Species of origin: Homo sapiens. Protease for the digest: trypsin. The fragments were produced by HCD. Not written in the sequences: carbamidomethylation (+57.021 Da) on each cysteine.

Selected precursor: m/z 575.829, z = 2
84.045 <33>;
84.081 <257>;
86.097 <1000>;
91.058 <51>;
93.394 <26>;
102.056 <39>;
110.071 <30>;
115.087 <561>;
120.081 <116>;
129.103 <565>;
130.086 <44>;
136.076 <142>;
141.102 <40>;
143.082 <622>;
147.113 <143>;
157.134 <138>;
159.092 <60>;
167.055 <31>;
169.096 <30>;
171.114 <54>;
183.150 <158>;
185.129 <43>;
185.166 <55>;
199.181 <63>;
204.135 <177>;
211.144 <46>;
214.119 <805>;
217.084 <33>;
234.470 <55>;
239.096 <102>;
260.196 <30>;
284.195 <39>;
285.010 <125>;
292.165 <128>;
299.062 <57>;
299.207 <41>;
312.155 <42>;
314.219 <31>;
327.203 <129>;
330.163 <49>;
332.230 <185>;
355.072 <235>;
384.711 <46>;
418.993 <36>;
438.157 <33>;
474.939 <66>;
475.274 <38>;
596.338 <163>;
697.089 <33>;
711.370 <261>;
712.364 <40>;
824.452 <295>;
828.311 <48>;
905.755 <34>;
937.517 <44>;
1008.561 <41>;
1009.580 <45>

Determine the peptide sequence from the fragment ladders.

The precursor ion at m/z 575.829 carries charge 2+, so its neutral mass is 1149.643 Da.

The y ions, taken from the C-terminus, build up from water plus a proton (19.018):
y1 147.113: +128.095 = K
y2 204.135: +57.022 = G
y3 332.230: +128.095 = K
y5 596.338: +264.108 = a gap, perhaps T + Y
y6 711.370: +115.032 = D
y7 824.452: +113.082 = L/I
Remainder from the last y ion to MH+: 326.20 = a stretch of undetermined residues

The b ions, taken from the N-terminus, build up from a proton (1.007):
b? 143.082: +142.075 = a gap consistent with A + A
b? 214.119: +71.037 = A
b? 327.203: +113.084 = L/I

Combined: <142.075>ALLD<264.108>KGK. These steps give only the mass of each gap. Read L as L or I.

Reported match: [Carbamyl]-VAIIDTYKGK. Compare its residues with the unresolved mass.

Gap 142.075 -> [Carbamyl]-V (142.074)
Gap 264.108 -> TY (264.111)
Calculated mass 1149.639 Da; observed 1149.643 Da.

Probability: 99%
Identified fragments:
147.113 → y1
204.135 → y2
332.230 → y3
596.338 → y5
711.370 → y6
824.452 → y7
143.082 → b1
214.119 → b2
327.203 → b3
129.103 → y1-H2O
130.086 → y1-NH3
314.219 → y3-H2O
115.087 → a1
299.207 → a3
157.134 → internal AI-CO
185.129 → internal AI
217.084 → internal DT
292.165 → internal YK
312.155 → internal IDT-H2O
330.163 → internal IDT
84.081 → immonium K-NH3
86.097 → immonium L/I
136.076 → immonium Y